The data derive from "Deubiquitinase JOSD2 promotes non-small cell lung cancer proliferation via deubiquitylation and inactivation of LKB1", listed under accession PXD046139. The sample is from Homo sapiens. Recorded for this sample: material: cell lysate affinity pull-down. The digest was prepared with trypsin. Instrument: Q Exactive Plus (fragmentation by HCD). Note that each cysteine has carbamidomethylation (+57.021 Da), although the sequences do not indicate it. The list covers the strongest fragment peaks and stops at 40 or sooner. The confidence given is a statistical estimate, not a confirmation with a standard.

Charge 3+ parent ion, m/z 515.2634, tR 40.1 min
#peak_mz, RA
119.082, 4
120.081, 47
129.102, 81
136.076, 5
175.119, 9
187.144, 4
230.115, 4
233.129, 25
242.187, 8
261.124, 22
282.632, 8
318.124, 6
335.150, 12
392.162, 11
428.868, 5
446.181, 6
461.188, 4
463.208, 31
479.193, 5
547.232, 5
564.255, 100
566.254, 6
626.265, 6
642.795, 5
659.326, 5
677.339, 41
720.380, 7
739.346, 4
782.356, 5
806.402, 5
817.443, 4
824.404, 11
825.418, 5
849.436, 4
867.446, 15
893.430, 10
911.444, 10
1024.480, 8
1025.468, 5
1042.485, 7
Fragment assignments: y1 +R = 175.119 | y2 +C = 335.150 | y3 +Q = 463.208 | y4 +T = 564.255 | y4^2 = 282.632 | y5 +L = 677.339 | y6 +F = 824.404 | y7 +S = 911.444 | y8 +M = 1042.485 | b2 +LK = 242.187 | b6 = 720.380 | b7 +F = 867.446 | y2-NH3 = 318.124 | y3-NH3 = 446.181 | y4-NH3 = 547.232 | y5-H2O = 659.326 | y6-H2O = 806.402 | y7-H2O = 893.430 | y8-H2O = 1024.480 | y8-NH3 = 1025.468 | y10-H2O^2 = 642.795 | b7-H2O = 849.436 | int(TQ) = 230.115 | int(PY-CO) = 233.129 | int(PY) = 261.124 | int(PYM) = 392.162 | int(PYMS) = 479.193 | int(PYMSF) = 626.265 | int(PYMSFL) = 739.346 | imm F = 120.081 | imm Y = 136.076
Peptide: LKPYMSFLTQCR (confident)
PTMs: only the fixed ones; Elemental formula: C69H110N18O18S2; Precursor mass error: -0.2 ppm; Cleavages seen: 9 of 11; Taxon: Homo sapiens; Observed mass: 1542.768 Da